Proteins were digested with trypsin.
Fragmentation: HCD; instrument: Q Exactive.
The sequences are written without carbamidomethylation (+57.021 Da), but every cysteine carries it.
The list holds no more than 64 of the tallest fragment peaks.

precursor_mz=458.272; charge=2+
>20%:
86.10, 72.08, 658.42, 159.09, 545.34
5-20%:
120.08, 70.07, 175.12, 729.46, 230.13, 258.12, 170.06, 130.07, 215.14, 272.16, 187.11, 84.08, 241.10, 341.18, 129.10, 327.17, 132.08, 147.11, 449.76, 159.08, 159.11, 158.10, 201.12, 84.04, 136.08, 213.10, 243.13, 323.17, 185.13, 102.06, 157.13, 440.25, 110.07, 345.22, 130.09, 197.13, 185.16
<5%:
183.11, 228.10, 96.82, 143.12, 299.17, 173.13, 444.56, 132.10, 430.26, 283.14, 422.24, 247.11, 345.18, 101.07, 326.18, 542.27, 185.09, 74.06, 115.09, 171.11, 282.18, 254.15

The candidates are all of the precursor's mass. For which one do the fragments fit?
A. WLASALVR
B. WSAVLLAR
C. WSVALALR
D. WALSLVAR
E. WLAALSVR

D (WALSLVAR). Matched b and y ions by option: 3 for A, 2 for B, 2 for C, 6 for D and 3 for E.

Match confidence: 0.99
Explained peaks: V immonium 72.08 | L/I immonium 86.10 | internal VA-CO 143.12 | internal AL-CO 157.13 | W immonium 159.09 | internal VA 171.11 | internal LS-CO 173.13 | y1 175.12 | internal LS-H2O 183.11 | internal AL 185.13 | internal LS 201.12 | a2 230.13 | internal ALS-H2O 254.15 | b2 258.12 | internal ALS 272.16 | y3 345.22 | precursor-NH3²⁺ 449.76 | y5 545.34 | y6 658.42 | y7 729.46